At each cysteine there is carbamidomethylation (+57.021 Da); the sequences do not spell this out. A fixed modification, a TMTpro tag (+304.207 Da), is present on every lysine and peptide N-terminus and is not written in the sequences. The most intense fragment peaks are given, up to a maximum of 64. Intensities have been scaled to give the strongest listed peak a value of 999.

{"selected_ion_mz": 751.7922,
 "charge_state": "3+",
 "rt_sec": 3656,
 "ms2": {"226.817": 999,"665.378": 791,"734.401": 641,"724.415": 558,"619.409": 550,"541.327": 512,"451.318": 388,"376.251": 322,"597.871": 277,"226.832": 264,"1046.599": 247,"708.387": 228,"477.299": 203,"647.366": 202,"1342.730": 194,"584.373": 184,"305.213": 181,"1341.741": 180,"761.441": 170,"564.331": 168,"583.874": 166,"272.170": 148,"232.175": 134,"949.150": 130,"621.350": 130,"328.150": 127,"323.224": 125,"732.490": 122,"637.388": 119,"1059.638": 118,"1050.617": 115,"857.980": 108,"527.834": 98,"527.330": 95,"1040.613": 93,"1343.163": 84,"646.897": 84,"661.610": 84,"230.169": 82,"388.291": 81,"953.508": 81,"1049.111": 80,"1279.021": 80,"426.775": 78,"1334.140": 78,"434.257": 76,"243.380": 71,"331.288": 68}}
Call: KDTQIPTELPAK (confidence 0.99)
Modified residues: only the fixed ones
Calculated monoisotopic mass: 2252.3562 Da
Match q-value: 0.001
Source protein: Tetratricopeptide repeat protein (Bd3409, Q6MHX5)
Taxon: Bdellovibrio bacteriovorus
Order taken from the database: K1-D2, P6-E8, P10-A11
Interpreted peaks: 305.213 cleaved tag, 328.150 internal PTE, 426.775 b2 2+, 451.318 y1, 477.299 b3 2+, 541.327 b4 2+, 597.871 b5 2+, 619.409 y3, 637.388 b6-H2O 2+, 732.490 y4, 761.441 b8 2+, 1059.638 y7

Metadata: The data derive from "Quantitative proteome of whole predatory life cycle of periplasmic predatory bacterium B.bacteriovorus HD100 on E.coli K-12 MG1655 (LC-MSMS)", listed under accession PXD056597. Sampled organism(s): Bdellovibrio bacteriovorus HD100. Enzyme used for proteolysis: trypsin. Run on Orbitrap Fusion Lumos.